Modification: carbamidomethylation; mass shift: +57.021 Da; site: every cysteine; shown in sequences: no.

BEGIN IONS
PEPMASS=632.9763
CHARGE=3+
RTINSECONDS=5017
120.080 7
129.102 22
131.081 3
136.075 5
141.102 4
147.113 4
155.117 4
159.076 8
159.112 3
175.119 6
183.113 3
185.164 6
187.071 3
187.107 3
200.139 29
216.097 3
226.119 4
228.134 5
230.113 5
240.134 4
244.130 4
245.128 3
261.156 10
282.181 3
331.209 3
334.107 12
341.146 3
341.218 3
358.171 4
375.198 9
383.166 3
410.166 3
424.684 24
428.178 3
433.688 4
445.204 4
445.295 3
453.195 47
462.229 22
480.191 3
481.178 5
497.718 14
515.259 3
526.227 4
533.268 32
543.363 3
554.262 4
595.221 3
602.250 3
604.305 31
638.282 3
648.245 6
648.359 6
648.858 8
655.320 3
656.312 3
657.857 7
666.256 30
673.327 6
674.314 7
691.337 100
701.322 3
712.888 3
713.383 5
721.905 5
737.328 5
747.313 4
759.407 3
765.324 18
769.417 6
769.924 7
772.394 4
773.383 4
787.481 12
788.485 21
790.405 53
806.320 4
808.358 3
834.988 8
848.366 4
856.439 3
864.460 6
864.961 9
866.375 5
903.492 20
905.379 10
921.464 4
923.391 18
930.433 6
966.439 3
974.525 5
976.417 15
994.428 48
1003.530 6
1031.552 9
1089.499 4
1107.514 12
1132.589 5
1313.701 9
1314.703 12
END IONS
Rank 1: N[+0.9840]AM[+15.9949]FGGAVTGALVSAASNNK, probability 99%
Chemical formula: C79H129N23O29S; Calculated mass: 1895.9047 Da; Precursor error: +1.2 ppm; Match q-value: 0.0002; Protein: Outer envelope pore protein 16, chloroplastic (OEP16, Q41050); Residues: 102-121; Observed mass: 1895.907 Da; Order taken from the database: N1-A2
Fragment ions:
- y7, 691.337
- y8, 790.405
- b11, 994.428
- y5, 533.268
- y6, 604.305
- b7, 666.256
- y4, 462.229
- y1-H2O, 129.102
- y9, 903.492
- b8, 765.324
- b10, 923.391
- b11-H2O, 976.417
- b3, 334.107
- b12, 1107.514
- b10-H2O, 905.379
- y2, 261.156
- y11, 1031.552
- y3, 375.198
- a2, 159.076
- y7-NH3, 674.314
- immonium F, 120.080
- y7-H2O, 673.327
- b11-CH4SO, 930.433
- b7-H2O, 648.245
- int GAV, 228.134
- y12, 1132.589
- b9, 866.375
- a8, 737.328
- int TGA, 230.113
- b4, 481.178
- y10, 974.525
- y8-H2O, 772.394
- b9-H2O, 848.366
- b8-H2O, 747.313
- y3-NH3, 358.171
- y8-NH3, 773.383
- b12-H2O, 1089.499
- y1, 147.113
- y2-NH3, 244.130
- y4-NH3, 445.204
- y5-H2O, 515.259
- b6, 595.221
- int VS, 187.107
- b8-CH4SO, 701.322
- int GALV, 341.218
- int VS-CO, 159.112
- a11, 966.439
- b2, 187.071
- y2^2, 131.081

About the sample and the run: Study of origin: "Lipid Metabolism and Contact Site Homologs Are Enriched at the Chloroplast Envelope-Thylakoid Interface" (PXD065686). The sample material stems from Lathyrus oleraceus. Recorded for this sample: material: chloroplast membrane fraction; extract: sucrose gradient membrane fraction, in-gel tryptic digest. Proteolytic enzyme: trypsin. Run on Orbitrap Eclipse.